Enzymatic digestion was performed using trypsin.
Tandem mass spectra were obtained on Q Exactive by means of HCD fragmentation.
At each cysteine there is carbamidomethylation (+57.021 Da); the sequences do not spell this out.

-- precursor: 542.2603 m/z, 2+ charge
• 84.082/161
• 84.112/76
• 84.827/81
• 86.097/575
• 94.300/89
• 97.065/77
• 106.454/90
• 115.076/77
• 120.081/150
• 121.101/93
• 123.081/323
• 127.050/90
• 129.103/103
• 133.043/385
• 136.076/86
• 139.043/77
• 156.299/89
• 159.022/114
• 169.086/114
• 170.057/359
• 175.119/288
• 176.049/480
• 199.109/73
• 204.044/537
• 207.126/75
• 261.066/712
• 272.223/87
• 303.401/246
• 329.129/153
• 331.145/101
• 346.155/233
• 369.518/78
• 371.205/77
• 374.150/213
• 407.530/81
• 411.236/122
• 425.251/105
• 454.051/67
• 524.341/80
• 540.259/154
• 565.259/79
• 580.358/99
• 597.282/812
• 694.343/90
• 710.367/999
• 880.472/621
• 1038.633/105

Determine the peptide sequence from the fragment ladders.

Taking the precursor at m/z 542.2603 with its charge of 2+, we get a neutral mass of 1082.506 Da.

y ladder, starting at 19.018 for water plus a proton, read from the C-terminus:
y1 175.119: +156.101 = R
y? 540.259: +365.140 = an unresolved gap
y? 597.282: +57.023 = G
y? 710.367: +113.085 = L/I
y? 880.472: +170.105 = a gap that may be A + V, or G + L/I (this step gives no order)
End of the y ladder to MH+: 203.04 = C(+57.02) with the terminal +43.01

b ions, from the N-terminus, starting at a proton (1.007):
b1 204.044: +203.037 = C(+57.02) with the terminal +43.01
b2 261.066: +57.022 = G
b3 374.150: +113.084 = L/I

These singly charged ions give only part of the sequence: [Carbamyl]-CGLLG(365.140 Da)R. L stands for leucine or isoleucine, which have the same mass.

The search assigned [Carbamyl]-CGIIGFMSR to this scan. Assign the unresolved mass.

365.140 Da is FMS, whose residues add up to 365.141.
Peptide mass: 1082.500 Da (calculated).

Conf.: 0.90
Peak assignments: {"imm. L/I": 86.097, "imm. F": 120.081, "imm. C(cam)": 133.043, "y(1)": 175.119, "a(1)": 176.049, "b(1)": 204.044, "b(2)": 261.066, "a(3)": 346.155, "b(3)": 374.150, "y(4)": 540.259, "y(5)": 597.282, "y(6)": 710.367, "y(8)": 880.472}